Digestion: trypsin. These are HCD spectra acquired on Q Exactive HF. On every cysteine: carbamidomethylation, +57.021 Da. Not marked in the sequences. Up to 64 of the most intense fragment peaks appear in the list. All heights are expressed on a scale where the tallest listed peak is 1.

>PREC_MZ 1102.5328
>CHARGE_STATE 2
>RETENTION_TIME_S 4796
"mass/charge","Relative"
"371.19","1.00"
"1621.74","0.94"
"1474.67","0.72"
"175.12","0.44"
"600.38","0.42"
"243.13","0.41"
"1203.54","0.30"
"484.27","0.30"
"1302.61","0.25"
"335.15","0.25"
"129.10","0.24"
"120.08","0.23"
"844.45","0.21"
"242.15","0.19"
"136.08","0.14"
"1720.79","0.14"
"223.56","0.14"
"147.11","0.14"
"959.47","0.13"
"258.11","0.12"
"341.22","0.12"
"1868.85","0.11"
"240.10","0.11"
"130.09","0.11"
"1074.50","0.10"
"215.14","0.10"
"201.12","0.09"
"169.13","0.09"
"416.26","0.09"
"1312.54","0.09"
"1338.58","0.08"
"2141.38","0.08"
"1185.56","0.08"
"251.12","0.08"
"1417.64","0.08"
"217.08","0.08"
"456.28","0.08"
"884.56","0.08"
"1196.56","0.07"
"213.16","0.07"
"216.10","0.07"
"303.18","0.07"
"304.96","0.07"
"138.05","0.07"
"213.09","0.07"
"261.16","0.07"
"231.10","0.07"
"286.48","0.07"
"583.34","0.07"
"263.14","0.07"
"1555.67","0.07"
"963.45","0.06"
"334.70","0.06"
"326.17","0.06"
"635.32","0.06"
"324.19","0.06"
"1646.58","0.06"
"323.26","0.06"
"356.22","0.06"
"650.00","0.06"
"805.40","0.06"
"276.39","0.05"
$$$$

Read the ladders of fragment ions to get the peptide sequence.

Precursor m/z 1102.5328 at 2+ works out to 2203.051 Da neutral mass.

y ladder, read from the C-terminal end, beginning with water plus a proton (19.018):
y1 175.12: +156.10 = R
y2 303.18: +128.06 = Q
y3 416.26: +113.08 = L/I
y5 600.38: +184.12 = maybe A + L/I; order not shown
y7 844.45: +244.07 = maybe D + E, or M(+15.99) + P; order not shown
y8 959.47: +115.02 = D
y9 1074.50: +115.03 = D
y10 1203.54: +129.04 = E
y11 1302.61: +99.07 = V
y12 1417.64: +115.03 = D
y13 1474.67: +57.03 = G
y14 1621.74: +147.07 = F
y15 1720.79: +99.05 = V
Gap from the last y ion to MH+: 483.27 = residues left unassigned

b-ion ladder, read starting at the N-terminus, from a single proton (1.007):
b2 243.13: +242.12 = maybe E + L/I, or K + N; order not shown
b3 371.19: +128.06 = Q
b4 484.27: +113.08 = L/I
b5 583.34: +99.07 = V

So far the sequence reads <gap 242.12>QLVFGDVEDD<gap 244.07><gap 184.12>LQR, with masses in place of the unread parts. I and L are not distinguished.

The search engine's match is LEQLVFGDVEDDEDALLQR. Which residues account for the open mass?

LE weighs 242.127, for the gap of 242.12.
ED weighs 244.070, for the gap of 244.07.
AL weighs 184.121, for the gap of 184.12.
Whole peptide: calculated 2203.064 Da, measured 2203.051.

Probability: 0.99
Fragment ions: 120.08 (immonium F) | 175.12 (y1) | 213.16 (internal LV) | 215.14 (a2) | 240.10 (internal EQ-H2O) | 242.15 (internal QL) | 243.13 (b2) | 258.11 (internal EQ) | 303.18 (y2) | 341.22 (internal QLV) | 371.19 (b3) | 416.26 (y3) | 456.28 (a4) | 484.27 (b4) | 583.34 (b5) | 600.38 (y5) | 844.45 (y7) | 959.47 (y8) | 1074.50 (y9) | 1203.54 (y10) | 1302.61 (y11) | 1417.64 (y12) | 1474.67 (y13) | 1621.74 (y14) | 1720.79 (y15)